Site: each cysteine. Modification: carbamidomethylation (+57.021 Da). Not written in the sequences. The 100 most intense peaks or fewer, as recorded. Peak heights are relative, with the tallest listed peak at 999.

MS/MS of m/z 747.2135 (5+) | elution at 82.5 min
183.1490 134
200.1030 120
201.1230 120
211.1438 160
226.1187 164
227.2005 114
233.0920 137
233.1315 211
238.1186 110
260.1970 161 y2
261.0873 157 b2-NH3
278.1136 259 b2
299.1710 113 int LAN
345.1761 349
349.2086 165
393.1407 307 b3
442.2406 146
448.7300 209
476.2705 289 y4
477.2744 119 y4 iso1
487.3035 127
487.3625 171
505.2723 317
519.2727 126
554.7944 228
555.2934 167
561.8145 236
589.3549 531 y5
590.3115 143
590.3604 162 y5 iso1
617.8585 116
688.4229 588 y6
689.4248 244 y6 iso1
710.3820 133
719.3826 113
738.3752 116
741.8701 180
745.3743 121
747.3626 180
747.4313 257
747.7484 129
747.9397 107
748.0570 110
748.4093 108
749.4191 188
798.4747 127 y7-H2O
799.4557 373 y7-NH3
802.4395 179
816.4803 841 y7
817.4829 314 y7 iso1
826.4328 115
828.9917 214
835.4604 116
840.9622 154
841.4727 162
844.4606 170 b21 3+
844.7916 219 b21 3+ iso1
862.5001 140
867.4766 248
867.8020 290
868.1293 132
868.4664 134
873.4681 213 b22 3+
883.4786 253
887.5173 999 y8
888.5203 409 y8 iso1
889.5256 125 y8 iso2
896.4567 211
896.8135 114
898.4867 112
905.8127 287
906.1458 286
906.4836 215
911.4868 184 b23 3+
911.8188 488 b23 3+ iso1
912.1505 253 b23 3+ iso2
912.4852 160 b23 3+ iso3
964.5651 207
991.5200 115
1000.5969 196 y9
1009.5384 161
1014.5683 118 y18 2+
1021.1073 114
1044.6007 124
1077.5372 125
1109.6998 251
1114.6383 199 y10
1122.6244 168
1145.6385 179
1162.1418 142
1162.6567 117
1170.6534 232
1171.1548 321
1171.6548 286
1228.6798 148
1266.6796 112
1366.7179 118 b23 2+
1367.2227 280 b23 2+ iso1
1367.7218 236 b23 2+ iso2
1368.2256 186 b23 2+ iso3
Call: YNDPIYVKLEKLDIMIRLANQSNIAQVLSELK, 0.90
PTMs: none
Calculated mass: 3731.0332 Da
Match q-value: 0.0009
Protein's organism: Drosophila melanogaster
Residues whose order the peaks leave open: Y1-N2, P4-I14, M15-Q21, S29-E30, L31-K32

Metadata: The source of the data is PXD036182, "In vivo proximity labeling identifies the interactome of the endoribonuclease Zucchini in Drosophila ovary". In terms of species, the sample is from Drosophila melanogaster. Ovaries lysed in SDS, acetone precipitated, urea denatured, reduced, alkylated, trypsin digested; biotinylated peptides enriched on streptavidin beads and eluted with acetonitrile/TFA; label-free LC-MS/MS on Orbitrap Eclipse. Digestion: trypsin. MS2 spectra: HCD, acquired on Orbitrap Eclipse.